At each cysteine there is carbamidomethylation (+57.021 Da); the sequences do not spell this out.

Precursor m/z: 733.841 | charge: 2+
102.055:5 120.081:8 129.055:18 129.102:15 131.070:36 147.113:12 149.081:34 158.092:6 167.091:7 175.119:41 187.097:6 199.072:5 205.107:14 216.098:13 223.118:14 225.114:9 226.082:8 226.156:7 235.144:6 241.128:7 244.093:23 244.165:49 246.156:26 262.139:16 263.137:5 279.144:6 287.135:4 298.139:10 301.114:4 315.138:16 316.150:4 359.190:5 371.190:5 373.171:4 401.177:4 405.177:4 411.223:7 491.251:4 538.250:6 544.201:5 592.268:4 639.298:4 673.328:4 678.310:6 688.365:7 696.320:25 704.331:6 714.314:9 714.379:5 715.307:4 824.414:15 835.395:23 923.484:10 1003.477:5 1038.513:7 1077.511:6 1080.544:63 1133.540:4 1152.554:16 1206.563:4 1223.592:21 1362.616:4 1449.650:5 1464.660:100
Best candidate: NEANDVKGTFEDK, confident
Mods: none
Formula: C61H95N17O25
Intensity explained: 28%
Precursor neutral mass: 1465.667 Da
Fragment matches:
102.055 5 Imm-E
120.081 8 Imm-F
129.055 18 ?
129.102 15 y1-18
131.070 36 ?
147.113 12 y1
149.081 34 ?
158.092 6 ?
167.091 7 ?
175.119 41 ?
187.097 6 ?
199.072 5 ?
205.107 14 ?
216.098 13 a2
223.118 14 ?
225.114 9 ?
226.082 8 b2-18
226.156 7 ?
235.144 6 ?
241.128 7 ?
244.093 23 b2
244.165 49 ?
246.156 26 ?
262.139 16 y2
263.137 5 ?
279.144 6 ?
287.135 4 a3
298.139 10 ?
301.114 4 int. AND
315.138 16 ?
316.150 4 ?
359.190 5 ?
371.190 5 ?
373.171 4 y3-18
401.177 4 ?
405.177 4 ?
411.223 7 ?
491.251 4 ?
538.250 6 y4
544.201 5 b5
592.268 4 ?
639.298 4 y5
673.328 4 ?
678.310 6 y6-18
688.365 7 ?
696.320 25 y6
704.331 6 ?
714.314 9 ?
714.379 5 ?
715.307 4 ?
824.414 15 y7
835.395 23 ?
923.484 10 y8
1003.477 5 ?
1038.513 7 y9
1077.511 6 ?
1080.544 63 ?
1133.540 4 ?
1152.554 16 y10
1206.563 4 y11-17
1223.592 21 y11
1362.616 4 ?
1449.650 5 ?
1464.660 100 ?

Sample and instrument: Sample details: organism: Physcomitrella patens. The enzyme used for digestion was trypsin. Tandem mass spectra were obtained on Q Exactive.